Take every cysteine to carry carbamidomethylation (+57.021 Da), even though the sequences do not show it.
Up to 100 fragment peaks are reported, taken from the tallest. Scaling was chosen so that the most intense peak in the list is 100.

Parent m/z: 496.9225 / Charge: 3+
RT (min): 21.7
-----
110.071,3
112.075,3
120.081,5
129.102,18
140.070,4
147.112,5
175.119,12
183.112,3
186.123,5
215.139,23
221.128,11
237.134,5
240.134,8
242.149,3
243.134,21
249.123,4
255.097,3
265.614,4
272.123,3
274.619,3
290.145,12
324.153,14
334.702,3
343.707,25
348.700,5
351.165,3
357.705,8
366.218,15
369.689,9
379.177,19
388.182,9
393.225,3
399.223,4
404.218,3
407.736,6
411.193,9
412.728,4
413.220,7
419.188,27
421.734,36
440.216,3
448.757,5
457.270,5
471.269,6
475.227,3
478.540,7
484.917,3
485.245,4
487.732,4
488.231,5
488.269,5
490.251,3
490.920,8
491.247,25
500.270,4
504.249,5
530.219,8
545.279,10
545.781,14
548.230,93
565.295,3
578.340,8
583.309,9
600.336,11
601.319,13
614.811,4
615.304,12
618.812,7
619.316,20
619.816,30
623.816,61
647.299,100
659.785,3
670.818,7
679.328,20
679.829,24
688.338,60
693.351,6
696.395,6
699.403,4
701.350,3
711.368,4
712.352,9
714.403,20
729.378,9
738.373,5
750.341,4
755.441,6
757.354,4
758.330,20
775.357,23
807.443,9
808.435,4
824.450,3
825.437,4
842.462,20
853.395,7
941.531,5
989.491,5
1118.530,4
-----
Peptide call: IEKETLQVEEDR (confident)
Modifications: none
Chemical formula: C62H105N17O25
Calculated mass: 1487.7468 Da
Precursor mass error: -0.7 ppm
Matched intensity: 67%
Order taken from the database: none
Annotated peaks:
y(1)	175.119
y(2)	290.145
y(3)	419.188
y(4)	548.230
y(4)²⁺	274.619
y(5)	647.299
y(5)²⁺	324.153
y(6)	775.357
y(6)²⁺	388.182
y(8)	989.491
y(9)	1118.530
y(10)²⁺	623.816
y(11)²⁺	688.338
b(2)	243.134
b(4)	500.270
b(5)	601.319
b(6)	714.403
b(6)²⁺	357.705
b(7)	842.462
b(7)²⁺	421.734
b(8)	941.531
b(8)²⁺	471.269
y(4)-H2O	530.219
y(4)-H2O²⁺	265.614
y(6)-H2O	757.354
y(6)-NH3	758.330
y(6)-H2O²⁺	379.177
y(10)-H2O²⁺	614.811
y(10)-NH3²⁺	615.304
y(11)-H2O²⁺	679.328
y(11)-NH3²⁺	679.829
b(5)-H2O	583.309
b(6)-H2O	696.395
b(6)-H2O²⁺	348.700
b(7)-H2O	824.450
b(7)-NH3	825.437
b(7)-H2O²⁺	412.728
b(7)-NH3²⁺	413.220
a(2)	215.139
parent-H2O³⁺	490.920
parent-NH3³⁺	491.247
LQ internal	242.149
EKET internal	488.231

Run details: Sample conditions: run type: standard. Note that fragmentation was by HCD. Sample: chemically synthesised peptides.